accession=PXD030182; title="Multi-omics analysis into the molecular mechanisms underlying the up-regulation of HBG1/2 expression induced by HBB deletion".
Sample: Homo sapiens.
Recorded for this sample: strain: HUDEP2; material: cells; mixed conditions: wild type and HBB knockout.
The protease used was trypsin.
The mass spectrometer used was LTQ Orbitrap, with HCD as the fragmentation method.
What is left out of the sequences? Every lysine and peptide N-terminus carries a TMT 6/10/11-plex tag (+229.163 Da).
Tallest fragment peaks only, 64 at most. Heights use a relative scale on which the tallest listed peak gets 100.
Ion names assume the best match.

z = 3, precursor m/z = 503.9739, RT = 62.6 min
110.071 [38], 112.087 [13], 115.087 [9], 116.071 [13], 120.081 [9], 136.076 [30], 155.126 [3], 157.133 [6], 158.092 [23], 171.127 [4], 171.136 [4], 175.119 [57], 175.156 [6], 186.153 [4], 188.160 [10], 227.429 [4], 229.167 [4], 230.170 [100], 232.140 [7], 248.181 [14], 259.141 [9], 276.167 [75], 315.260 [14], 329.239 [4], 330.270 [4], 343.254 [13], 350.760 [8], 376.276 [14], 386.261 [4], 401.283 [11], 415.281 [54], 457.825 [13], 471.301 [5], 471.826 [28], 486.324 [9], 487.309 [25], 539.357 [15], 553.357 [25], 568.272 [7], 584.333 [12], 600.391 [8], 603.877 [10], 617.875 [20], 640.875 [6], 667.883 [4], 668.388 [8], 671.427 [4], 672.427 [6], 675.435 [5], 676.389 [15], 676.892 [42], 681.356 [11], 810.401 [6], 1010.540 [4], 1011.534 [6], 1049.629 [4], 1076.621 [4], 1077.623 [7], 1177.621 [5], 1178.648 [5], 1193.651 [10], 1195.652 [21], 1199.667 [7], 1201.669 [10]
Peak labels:
| m/z | ion |
|---|---|
| 230.170 | intact tag |
| 276.167 | y2 |
| 175.119 | y1 |
| 415.281 | b3²⁺ |
| 136.076 | immonium Y |
| 471.826 | b4²⁺ |
| 553.357 | b5²⁺ |
| 487.309 | internal KE |
| 158.092 | y1-NH3 |
| 617.875 | b6²⁺ |
| 315.260 | a1 |
| 343.254 | b1 |
| 112.087 | immonium R-NH3 |
| 584.333 | y7²⁺ |
| 681.356 | y5 |
| 259.141 | y2-NH3 |
| 350.760 | b2²⁺ |
| 600.391 | internal KEL |
| 568.272 | y4 |
| 810.401 | y6 |
First choice: IKELYETR, 0.99
Chemical formula: C63[13C]8H118N14[15N]2O19 | Intensity explained: 58% | Bond coverage: 7 of 7 | From protein: E3 SUMO-protein ligase PIAS4 (PIAS4, Q8N2W9) | Location: 58-65 | Residues whose order the peaks leave open: none